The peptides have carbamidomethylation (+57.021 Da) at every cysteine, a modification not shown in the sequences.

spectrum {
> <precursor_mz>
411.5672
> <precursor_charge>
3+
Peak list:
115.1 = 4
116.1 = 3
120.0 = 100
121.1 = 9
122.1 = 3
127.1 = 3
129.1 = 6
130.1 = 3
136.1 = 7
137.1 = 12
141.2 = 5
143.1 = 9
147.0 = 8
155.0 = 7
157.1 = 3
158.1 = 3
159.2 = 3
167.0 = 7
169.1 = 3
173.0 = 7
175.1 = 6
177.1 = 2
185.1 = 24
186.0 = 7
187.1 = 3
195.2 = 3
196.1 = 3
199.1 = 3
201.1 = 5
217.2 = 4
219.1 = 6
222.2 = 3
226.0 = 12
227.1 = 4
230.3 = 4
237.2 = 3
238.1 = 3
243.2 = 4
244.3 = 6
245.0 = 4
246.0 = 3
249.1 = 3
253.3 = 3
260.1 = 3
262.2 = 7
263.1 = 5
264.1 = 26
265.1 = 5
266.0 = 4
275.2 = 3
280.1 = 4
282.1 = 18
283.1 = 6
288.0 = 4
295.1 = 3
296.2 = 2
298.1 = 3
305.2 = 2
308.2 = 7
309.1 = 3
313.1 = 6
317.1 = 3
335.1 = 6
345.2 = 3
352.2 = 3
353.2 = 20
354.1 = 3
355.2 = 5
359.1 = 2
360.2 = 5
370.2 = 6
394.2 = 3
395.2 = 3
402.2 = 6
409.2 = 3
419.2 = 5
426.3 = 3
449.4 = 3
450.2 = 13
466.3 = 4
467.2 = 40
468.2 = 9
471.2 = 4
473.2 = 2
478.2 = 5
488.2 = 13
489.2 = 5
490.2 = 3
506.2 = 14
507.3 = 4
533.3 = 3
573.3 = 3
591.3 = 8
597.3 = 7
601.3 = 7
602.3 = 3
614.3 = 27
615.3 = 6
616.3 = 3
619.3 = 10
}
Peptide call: K[Label:13C(6)15N(2)]GPQSLFNAPR[Label:13C(6)15N(4)] (99%)
Elemental formula: C42[13C]12H87N11[15N]6O15 | Error: +0.4 ppm | Bond coverage: 7 of 10 | Protein match: 28S rRNA (cytosine(4447)-C(5))-methyltransferase (NOP2, P46087) | Location: 92-102 | Species: Homo sapiens | Measured neutral mass: 1231.680 Da | Order taken from the database: K1-Q4
Fragment matches:
185.1: y1 +R[Label:13C(6)15N(4)]
282.1: y2 +P
353.2: y3 +A
467.2: y4 +N
614.3: y5 +F
419.2: b4
506.2: b5 +S
619.3: b6 +L
264.1: y2-18
450.2: y4-17
488.2: b5-18
120.0: immonium F
354.1: y3 iso1
468.2: y4 iso1
507.3: b5 iso1
615.3: y5 iso1

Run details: organism=Homo sapiens. Mass spectrometer: Orbitrap Fusion. MS2 resolution: low (0.5 m/z tolerance).